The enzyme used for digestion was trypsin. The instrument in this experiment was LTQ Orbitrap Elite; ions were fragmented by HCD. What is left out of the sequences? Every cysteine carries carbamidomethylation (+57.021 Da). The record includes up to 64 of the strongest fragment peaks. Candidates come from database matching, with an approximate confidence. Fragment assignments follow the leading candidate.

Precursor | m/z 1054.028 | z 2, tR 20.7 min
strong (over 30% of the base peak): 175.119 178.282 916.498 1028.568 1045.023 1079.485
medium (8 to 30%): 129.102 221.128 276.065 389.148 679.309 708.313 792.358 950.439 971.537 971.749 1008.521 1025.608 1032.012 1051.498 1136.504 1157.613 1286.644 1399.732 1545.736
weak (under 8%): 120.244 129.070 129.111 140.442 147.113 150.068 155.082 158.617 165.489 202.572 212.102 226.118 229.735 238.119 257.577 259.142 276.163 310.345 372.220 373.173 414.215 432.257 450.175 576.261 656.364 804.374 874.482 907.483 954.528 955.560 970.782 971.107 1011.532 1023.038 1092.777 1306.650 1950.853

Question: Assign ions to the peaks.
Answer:
- 129.11: immonium R
- 155.08: GP internal
- 175.12: y1
- 259.14: y2-NH3
- 276.07: b2
- 276.16: y2
- 372.22: y3-NH3
- 389.15: b3
- 708.31: b5
- 804.37: b6-NH3
- 874.48: y8
- 907.48: y16-H2O 2+
- 916.50: y16 2+
- 950.44: b7
- 954.53: y9-NH3
- 971.54: y9
- 1011.53: y10-NH3
- 1028.57: y10
- 1045.02: parent-H2O 2+
- 1079.49: b8
- 1136.50: b9
- 1157.61: y11
- 1286.64: y12
- 1399.73: y13

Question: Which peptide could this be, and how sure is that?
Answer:
1. CDLYRLEEGPPTSTVLTR (0.99)

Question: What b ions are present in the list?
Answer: b2, b3, b5, b7, b8 and b9.

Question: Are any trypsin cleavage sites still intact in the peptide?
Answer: Missed cleavage count: 1; located after R5.